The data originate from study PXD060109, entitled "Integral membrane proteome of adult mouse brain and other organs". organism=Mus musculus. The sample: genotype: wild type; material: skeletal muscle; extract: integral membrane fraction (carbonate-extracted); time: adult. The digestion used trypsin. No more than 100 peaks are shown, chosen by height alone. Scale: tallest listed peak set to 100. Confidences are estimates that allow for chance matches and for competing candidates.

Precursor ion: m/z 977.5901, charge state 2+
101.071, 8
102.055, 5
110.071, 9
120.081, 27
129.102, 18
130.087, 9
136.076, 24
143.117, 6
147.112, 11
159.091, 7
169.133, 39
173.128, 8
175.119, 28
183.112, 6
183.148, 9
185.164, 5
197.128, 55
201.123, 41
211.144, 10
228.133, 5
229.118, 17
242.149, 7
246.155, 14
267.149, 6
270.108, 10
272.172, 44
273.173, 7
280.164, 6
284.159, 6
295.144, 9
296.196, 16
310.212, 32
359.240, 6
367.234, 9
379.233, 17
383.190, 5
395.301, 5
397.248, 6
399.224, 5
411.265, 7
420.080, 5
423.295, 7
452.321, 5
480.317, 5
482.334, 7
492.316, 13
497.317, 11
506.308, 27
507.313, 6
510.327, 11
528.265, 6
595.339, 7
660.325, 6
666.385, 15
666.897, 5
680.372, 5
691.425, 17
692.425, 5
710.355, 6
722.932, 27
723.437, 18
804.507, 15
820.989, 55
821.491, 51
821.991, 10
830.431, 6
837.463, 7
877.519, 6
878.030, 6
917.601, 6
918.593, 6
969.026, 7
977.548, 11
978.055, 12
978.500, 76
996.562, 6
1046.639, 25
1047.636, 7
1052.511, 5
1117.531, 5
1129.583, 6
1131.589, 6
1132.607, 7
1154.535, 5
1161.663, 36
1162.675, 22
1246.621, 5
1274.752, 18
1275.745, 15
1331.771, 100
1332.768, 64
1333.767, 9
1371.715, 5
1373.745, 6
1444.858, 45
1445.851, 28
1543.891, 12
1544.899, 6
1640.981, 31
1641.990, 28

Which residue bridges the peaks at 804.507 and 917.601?
For a gap of 113.094, the match is leucine or isoleucine (L/I), with residue mass 113.084.

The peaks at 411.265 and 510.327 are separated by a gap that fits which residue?
gap=99.062; residue=valine (V); residue mass=99.068

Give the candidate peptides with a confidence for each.
1. ISLPVIGLDELLK(cam)FIAR	high

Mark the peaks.
102.06,immonium E
120.08,immonium F
169.13,int PV-CO
173.13,a2
175.12,y1
183.11,b2-H2O
183.15,int LP-CO
197.13,int PV
201.12,b2
211.14,int LP
229.12,int LD
246.16,y2
296.20,b3-H2O
310.21,int LPV
359.24,y3
367.23,int PVIG
397.25,int SLPV
399.22,int IGLD
411.27,b4
423.30,int LPVI
480.32,int PVIGL
482.33,a5
492.32,b5-H2O
506.31,y4
507.31,y4 isotope
510.33,b5
666.39,y11 2+
691.43,y5
692.43,y5 isotope
722.93,y12 2+
723.44,y12 2+ isotope
804.51,y6
820.99,y14 2+
821.49,y14 2+ isotope
821.99,y14 2+ 2nd isotope
877.52,y15 2+
917.60,y7
1046.64,y8
1047.64,y8 isotope
1161.66,y9
1162.68,y9 isotope
1274.75,y10
1275.75,y10 isotope
1331.77,y11
1332.77,y11 isotope
1333.77,y11 2nd isotope
1444.86,y12
1445.85,y12 isotope
1640.98,y14
1641.99,y14 isotope

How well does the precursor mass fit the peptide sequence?
The calculated value is m/z 977.5904, and the resulting error is -0.3 ppm.

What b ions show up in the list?
b2, b4 and b5.

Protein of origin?
Sarcoplasmic/endoplasmic reticulum calcium ATPase 1 (Atp2a1, Q8R429), residues 973 to 989.

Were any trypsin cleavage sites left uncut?
There are none.